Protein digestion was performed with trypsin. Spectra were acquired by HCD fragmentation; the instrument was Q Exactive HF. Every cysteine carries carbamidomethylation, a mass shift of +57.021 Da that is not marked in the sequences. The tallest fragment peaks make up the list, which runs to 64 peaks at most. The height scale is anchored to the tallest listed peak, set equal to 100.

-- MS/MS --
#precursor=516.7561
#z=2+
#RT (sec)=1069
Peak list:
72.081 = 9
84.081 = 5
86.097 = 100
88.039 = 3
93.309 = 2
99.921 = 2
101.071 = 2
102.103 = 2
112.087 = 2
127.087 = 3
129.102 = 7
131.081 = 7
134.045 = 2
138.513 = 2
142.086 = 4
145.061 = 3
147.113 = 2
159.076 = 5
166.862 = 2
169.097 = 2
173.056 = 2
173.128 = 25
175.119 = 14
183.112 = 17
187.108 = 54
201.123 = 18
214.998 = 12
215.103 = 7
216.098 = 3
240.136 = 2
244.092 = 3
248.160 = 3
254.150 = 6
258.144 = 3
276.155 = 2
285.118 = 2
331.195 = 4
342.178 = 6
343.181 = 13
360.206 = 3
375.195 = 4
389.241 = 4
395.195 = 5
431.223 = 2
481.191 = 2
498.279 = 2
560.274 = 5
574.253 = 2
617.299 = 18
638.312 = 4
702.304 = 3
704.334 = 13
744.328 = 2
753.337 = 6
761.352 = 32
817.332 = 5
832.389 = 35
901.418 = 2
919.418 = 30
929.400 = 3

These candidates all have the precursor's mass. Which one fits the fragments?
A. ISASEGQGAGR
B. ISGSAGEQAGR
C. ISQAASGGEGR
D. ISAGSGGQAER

D

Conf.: secure, 99%
Assigned peaks:
175.119	y1
375.195	y3
560.274	y5
617.299	y6
704.334	y7
761.352	y8
832.389	y9
919.418	y10
201.123	b2
744.328	y8-NH3
901.418	y10-H2O
183.112	b2-H2O
254.150	b3-H2O
173.128	a2
131.081	internal SA-CO
145.061	internal GS
159.076	internal SA
216.098	internal SAG
86.097	immonium L/I
101.071	immonium Q
112.087	immonium R-NH3